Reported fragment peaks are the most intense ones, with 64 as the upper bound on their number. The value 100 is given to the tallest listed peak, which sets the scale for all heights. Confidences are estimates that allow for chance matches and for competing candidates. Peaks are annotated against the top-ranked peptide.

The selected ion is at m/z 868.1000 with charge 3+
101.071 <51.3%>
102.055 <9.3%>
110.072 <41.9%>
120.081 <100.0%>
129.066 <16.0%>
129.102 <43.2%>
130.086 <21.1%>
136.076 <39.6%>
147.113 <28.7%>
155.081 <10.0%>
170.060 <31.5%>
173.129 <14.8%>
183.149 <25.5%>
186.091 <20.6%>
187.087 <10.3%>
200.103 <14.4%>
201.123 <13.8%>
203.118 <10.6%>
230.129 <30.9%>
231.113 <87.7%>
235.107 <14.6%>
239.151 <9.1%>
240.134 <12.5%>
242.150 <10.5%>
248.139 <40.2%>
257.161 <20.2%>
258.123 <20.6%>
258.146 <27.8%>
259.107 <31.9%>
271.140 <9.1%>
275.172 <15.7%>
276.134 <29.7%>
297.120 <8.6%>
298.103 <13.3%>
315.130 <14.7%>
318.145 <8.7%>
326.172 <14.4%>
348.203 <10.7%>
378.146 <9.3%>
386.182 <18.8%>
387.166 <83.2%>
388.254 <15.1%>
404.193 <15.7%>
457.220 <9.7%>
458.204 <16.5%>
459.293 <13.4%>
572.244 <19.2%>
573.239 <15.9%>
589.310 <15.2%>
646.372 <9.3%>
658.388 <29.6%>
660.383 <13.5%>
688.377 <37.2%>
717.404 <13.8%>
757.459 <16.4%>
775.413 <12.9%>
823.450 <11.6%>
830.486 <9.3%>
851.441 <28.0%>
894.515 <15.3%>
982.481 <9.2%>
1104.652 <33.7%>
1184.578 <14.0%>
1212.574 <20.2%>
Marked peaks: 147.113: y1+ +K, 275.172: y2+ +Q, 388.254: y3+ +L, 459.293: y4+ +A, 658.388: y6+ +AQ, 757.459: y7+ +V, 894.515: y8+ +H, 1104.652: y10+ +PL, 276.134: b2+ +QF, 404.193: b3+ +Q, 129.102: y1-H2O+, 130.086: y1-NH3+, 257.161: y2-H2O+, 258.146: y2-NH3+, 258.123: b2-H2O+, 259.107: b2-NH3+, 386.182: b3-H2O+, 387.166: b3-NH3+, 457.220: b4-H2O+, 458.204: b4-NH3+, 572.244: b5-H2O+, 101.071: a1+, 248.139: a2+, 173.129: internal SL-CO, 200.103: internal QA, 201.123: internal SL, 242.150: internal LQ, 271.140: internal AQA, 315.130: internal QAD, 348.203: internal PLH, 646.372: internal PLHVAQ, 102.055: E immonium, 110.072: H immonium, 120.081: F immonium
Best candidate: QFQADFTSLSDQ(deam)EPLHVAQALQK
Confidence in the match: tentative
Runners-up: QFQADFTSLSDQEPLHVAQALQK selected as M+1 (tentative)
Deamidation and a 13C precursor both add about 1 Da.

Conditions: organism=Homo sapiens. Recorded for this sample: strain: HUVEC (primary human umbilical vein endothelial cells); material: endothelial cells; treatment: interleukin 1-beta; extract: cytoplasmic fraction; method: Q Exactive, data-dependent acquisition, label-free. Digestion: trypsin. The data were collected using HCD fragmentation.